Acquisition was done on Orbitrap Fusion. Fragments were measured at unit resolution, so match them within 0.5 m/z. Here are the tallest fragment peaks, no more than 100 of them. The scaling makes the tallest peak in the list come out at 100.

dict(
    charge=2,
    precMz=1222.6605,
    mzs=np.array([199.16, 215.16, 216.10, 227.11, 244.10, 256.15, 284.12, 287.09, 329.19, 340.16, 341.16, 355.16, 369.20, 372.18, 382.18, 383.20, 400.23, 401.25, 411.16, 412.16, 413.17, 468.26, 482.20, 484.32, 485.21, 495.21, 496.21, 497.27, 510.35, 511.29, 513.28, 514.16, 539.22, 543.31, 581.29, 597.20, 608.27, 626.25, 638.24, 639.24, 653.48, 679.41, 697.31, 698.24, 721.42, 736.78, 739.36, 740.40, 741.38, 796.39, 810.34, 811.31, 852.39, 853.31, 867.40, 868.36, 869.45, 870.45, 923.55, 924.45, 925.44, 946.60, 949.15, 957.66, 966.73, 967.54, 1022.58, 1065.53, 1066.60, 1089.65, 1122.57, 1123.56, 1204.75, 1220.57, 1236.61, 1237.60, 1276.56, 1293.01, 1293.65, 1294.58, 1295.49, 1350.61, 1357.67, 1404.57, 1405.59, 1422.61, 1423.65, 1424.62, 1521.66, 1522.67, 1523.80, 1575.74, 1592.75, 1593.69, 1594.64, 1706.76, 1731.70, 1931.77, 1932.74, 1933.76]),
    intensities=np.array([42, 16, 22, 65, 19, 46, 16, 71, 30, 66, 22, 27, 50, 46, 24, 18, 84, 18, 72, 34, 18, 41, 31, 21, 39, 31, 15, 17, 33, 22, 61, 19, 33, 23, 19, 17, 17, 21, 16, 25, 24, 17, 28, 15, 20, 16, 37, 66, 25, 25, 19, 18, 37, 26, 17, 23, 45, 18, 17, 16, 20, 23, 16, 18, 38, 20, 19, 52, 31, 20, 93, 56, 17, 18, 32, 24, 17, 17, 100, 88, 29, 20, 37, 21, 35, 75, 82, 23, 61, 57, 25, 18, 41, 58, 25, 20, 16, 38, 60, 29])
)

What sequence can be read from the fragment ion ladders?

Precursor: m/z 1222.6605; charge: 2+; neutral mass: 2443.306 Da.

y ladder, read from the C-terminal end, beginning with water plus a proton (19.018):
y? 256.15: +237.13 = residues not identified by this step
y? 369.20: +113.05 = L/I
y? 468.26: +99.06 = V
y? 539.22: +70.96 = A
y? 653.48: +114.26 = N
y? 740.40: +86.92 = S
y? 869.45: +129.05 = E
y? 1065.53: +196.08 = a gap that could be P + V
y? 1122.57: +57.04 = G
y? 1236.61: +114.04 = N
y? 1293.65: +57.04 = G
y? 1422.61: +128.96 = E
y? 1521.66: +99.05 = V
y? 1592.75: +71.09 = A
y? 1931.77: +339.02 = residues not identified by this step
Subtract the last y ion from the whole peptide (MH+): 512.54 = residues not identified by this step

For the b series, read from the N-terminus and start from a proton (1.007):
b2 227.11: +226.10 = a gap that could be E + P, or L/I + L/I
b? 513.28: +286.17 = residues not identified by this step
b? 739.36: +226.08 = a gap that could be E + P, or L/I + L/I
b? 852.39: +113.03 = L/I
b? 923.55: +71.16 = A
b? 1022.58: +99.03 = V
b? 1575.74: +553.16 = residues not identified by this step

What the steps support is [226.10 Da][286.17 Da][226.08 Da]LAVEGNG[196.08 Da]ESNAVL[237.13 Da]; they leave the rest open. L = Leu or Ile.

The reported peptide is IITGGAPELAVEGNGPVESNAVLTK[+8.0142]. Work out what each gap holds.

226.10 = II (calculated 226.168)
286.17 = TGGA (calculated 286.128)
226.08 = PE (calculated 226.095)
196.08 = PV (calculated 196.121)
237.13 = TK[+8.0142] (calculated 237.157)
Its calculated mass is 2443.305 Da, and the precursor gives 2443.306.

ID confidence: 0.99
Peak assignments:
y13: 1293.65
y11: 1122.57
y13 iso1: 1294.58
y14 iso1: 1423.65
y14: 1422.61
y7: 740.40
b2: 227.11
y15: 1521.66
b6: 513.28
y15 iso1: 1522.67
y11 iso1: 1123.56
y10: 1065.53
y3: 369.20
y2: 256.15
y8: 869.45
a2: 199.16
y4: 468.26
y16: 1592.75
a6: 485.21
y19++: 966.73
y19: 1931.77
b9: 852.39
b8: 739.36
y5: 539.22
y12: 1236.61
y10 iso1: 1066.60
b6-H2O: 495.21
b9 iso1: 853.31
y7 iso1: 741.38
y12 iso1: 1237.60
y6: 653.48
b8-H2O: 721.42
b6 iso1: 514.16
b11: 1022.58
y8 iso1: 870.45
b17: 1575.74
b10: 923.55